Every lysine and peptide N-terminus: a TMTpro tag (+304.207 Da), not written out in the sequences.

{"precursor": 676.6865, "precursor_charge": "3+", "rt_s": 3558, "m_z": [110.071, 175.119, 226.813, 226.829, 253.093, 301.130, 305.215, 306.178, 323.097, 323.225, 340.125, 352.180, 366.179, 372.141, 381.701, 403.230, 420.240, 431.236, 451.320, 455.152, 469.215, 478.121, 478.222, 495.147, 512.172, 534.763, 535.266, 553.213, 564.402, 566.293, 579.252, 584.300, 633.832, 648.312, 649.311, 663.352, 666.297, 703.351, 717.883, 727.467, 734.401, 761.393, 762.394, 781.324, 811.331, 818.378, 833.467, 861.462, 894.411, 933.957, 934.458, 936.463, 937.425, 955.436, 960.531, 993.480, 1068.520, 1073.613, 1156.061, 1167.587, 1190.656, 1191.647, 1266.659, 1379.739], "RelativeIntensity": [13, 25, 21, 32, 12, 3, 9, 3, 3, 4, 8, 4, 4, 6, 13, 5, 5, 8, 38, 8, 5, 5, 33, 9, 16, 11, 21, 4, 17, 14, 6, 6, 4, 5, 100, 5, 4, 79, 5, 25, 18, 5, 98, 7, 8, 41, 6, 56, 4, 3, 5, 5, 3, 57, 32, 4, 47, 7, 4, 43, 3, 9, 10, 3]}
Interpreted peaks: 175.12 = y1; 403.23 = y3; 566.29 = y4; 703.35 = y5; 352.18 = y5++; 818.38 = y6; 955.44 = y7; 478.22 = y7++; 1068.52 = y8; 534.76 = y8++; 1167.59 = y9; 584.30 = y9++; 1266.66 = y10; 633.83 = y10++; 1379.74 = y11; 420.24 = b1; 535.27 = b2; 649.31 = b3; 762.39 = b4; 861.46 = b5; 960.53 = b6; 1073.61 = b7; 663.35 = b9++; 937.43 = y7-H2O; 469.22 = y7-H2O++; 734.40 = a4; 833.47 = a5; 253.09 = int. HD; 301.13 = int. HY; 366.18 = int. LHD; 553.21 = int. HDHY; 110.07 = imm(H); 305.22 = whole tag
First choice: DDNLVVLHDHYLDR
Probability correct: 99%
PTMs: only the fixed ones
Molecular formula: C83[13C]7H139N23[15N]2O28
Precursor mass error: -1.0 ppm
Cleavages seen: 12 of 13
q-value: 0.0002
Order not fixed by the main ion series: L12-D13

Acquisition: The proteins had been digested by trypsin. MS instrument: Orbitrap Fusion Lumos.